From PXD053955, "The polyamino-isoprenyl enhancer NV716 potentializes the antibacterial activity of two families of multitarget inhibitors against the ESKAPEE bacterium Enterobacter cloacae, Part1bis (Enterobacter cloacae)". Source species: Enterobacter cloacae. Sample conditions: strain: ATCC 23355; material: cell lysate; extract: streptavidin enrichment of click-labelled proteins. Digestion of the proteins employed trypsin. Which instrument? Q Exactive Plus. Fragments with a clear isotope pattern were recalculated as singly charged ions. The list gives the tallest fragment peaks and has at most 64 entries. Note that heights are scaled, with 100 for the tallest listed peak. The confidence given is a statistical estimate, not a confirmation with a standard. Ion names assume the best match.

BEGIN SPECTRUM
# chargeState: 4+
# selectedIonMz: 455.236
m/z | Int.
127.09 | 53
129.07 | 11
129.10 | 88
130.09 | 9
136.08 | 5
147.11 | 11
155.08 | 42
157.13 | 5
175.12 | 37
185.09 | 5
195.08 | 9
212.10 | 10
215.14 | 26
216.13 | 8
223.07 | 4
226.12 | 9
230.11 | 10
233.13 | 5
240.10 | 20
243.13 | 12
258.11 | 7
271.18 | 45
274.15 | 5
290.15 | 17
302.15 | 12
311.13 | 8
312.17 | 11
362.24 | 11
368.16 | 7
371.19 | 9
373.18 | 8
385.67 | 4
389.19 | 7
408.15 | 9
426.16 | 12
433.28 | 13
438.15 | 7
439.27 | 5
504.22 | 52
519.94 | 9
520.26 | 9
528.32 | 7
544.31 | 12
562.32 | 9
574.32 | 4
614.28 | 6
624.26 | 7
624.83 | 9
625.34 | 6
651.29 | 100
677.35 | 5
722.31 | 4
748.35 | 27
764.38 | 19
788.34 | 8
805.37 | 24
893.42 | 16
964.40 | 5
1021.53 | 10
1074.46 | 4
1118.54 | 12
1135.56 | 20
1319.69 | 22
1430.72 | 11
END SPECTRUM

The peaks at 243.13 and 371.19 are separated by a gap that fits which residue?
The gap is 128.06, which matches glutamine (Q), residue mass 128.06.

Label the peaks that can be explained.
129.10 (y1-H2O), 130.09 (y1-NH3), 147.11 (y1), 215.14 (a2), 243.13 (b2), 362.24 (y3), 371.19 (b3), 433.28 (y4), 544.31 (y5-H2O), 562.32 (y5), 624.83 (y11++), 625.34 (y11++ M+1), 677.35 (y6), 764.38 (y7), 893.42 (y8), 1021.53 (y9), 1118.54 (y10-NH3), 1135.56 (y10), 1319.69 (y12), 1430.72 (y13-NH3)

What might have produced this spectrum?
LEQQALNKESDEASKK, probability 99%

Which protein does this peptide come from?
Chaperone protein ClpB (clpB, A0A7H8UE04), residues 424 to 439.